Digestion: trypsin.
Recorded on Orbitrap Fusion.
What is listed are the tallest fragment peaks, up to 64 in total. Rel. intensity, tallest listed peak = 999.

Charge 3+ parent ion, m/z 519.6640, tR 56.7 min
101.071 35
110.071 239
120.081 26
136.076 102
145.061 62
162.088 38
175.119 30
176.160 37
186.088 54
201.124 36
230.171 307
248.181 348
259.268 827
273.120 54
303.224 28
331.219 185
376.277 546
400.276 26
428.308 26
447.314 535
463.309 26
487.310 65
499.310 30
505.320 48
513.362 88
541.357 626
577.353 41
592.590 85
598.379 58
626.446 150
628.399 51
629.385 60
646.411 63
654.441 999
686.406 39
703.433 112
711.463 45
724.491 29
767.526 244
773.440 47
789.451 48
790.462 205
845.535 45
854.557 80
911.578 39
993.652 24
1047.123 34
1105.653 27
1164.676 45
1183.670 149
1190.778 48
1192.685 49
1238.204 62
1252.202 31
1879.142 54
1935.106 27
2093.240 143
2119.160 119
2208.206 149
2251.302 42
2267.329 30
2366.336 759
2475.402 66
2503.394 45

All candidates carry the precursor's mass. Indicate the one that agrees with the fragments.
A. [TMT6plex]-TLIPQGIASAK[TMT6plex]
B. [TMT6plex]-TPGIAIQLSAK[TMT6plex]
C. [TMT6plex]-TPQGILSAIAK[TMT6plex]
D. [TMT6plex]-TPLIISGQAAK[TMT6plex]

D = [TMT6plex]-TPLIISGQAAK[TMT6plex]. b and y ions with a match: 4 for A, 4 for B, 3 for C and 11 for D.

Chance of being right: 99%
Identified fragments: immonium Q at 101.071 | int SG at 145.061 | int GQ at 186.088 | int IS at 201.124 | cleaved tag at 230.171 | int SGQ at 273.120 | a1 at 303.224 | b1 at 331.219 | y1 at 376.277 | a2 at 400.276 | y2 at 447.314 | a3 at 513.362 | b3 at 541.357 | a4 at 626.446 | y4-H2O at 628.399 | y4-NH3 at 629.385 | y4 at 646.411 | b4 at 654.441 | y5-NH3 at 686.406 | y5 at 703.433 | b5 at 767.526 | y6-NH3 at 773.440 | y6 at 790.462 | b6 at 854.557 | b7 at 911.578 | b10-NH3 at 1164.676